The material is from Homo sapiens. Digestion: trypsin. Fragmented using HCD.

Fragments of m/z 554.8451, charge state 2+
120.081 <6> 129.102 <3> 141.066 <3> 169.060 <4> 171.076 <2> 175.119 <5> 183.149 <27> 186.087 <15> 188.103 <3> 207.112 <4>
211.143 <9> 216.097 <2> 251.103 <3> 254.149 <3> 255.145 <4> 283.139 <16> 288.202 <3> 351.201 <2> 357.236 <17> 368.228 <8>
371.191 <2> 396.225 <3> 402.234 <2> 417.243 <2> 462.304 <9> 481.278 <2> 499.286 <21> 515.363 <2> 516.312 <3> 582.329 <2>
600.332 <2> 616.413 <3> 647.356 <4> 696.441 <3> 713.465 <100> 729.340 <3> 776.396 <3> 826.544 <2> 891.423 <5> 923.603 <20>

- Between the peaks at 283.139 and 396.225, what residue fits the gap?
  Peak-to-peak difference 113.086; matches leucine or isoleucine (L/I), residue mass 113.084.

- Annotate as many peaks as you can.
  y(1) +R 175.12
y(4) +VLK 515.36
y(5) +T 616.41
y(6) +P 713.47
y(6)^2+ 357.24
y(7) +I 826.54
y(8) +P 923.60
y(8)^2+ 462.30
b(2) +AN 186.09
b(3) +P 283.14
b(4) +I 396.23
y(6)-17 696.44
b(2)-17 169.06
a(3) 255.15
a(4) 368.23
PI-28 internal 183.15
PI internal 211.14

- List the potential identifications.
  * ANPIPTVLKR [0.99]

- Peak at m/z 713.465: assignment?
  The identity of the m/z 713.465 peak is y(6): the last 6 residues (PTVLKR), charge 1+.